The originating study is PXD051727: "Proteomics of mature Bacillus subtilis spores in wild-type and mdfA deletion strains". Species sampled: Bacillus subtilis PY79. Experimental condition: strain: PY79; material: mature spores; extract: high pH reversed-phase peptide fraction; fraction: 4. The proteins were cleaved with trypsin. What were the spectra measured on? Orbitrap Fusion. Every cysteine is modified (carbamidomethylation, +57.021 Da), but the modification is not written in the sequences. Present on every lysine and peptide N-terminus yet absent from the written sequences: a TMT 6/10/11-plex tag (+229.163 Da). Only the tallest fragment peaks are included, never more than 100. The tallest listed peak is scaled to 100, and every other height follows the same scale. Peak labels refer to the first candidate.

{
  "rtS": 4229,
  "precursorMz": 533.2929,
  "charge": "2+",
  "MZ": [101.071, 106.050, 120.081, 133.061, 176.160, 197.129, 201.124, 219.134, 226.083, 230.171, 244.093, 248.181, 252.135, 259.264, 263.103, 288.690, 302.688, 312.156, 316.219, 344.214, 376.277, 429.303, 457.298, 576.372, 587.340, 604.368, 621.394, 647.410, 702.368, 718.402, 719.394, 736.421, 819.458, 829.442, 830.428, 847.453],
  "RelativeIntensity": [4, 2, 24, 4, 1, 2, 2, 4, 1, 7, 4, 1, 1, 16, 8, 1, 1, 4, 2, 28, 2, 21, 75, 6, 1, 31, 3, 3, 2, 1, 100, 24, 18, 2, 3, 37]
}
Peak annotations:
immonium Q 101.071
y(1) 106.050
immonium F 120.081
y(2)-H2O 201.124
y(2) 219.134
tag ion 230.171
int. DQ 244.093
int. FD 263.103
a(1) 316.219
b(1) 344.214
a(2) 429.303
b(2) 457.298
a(3) 576.372
b(3)-NH3 587.340
b(3) 604.368
b(4)-NH3 702.368
b(4) 719.394
a(5) 819.458
b(5)-H2O 829.442
b(5)-NH3 830.428
b(5) 847.453
Top hit: NIFDQLS, almost certain, 99%
Mods: only the fixed ones | Chemical formula: C45[13C]4H77N10[15N]O15 | Monoisotopic mass: 1064.5705 Da | Intensity explained: 85% | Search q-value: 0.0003 | Observed mass: 1064.571 Da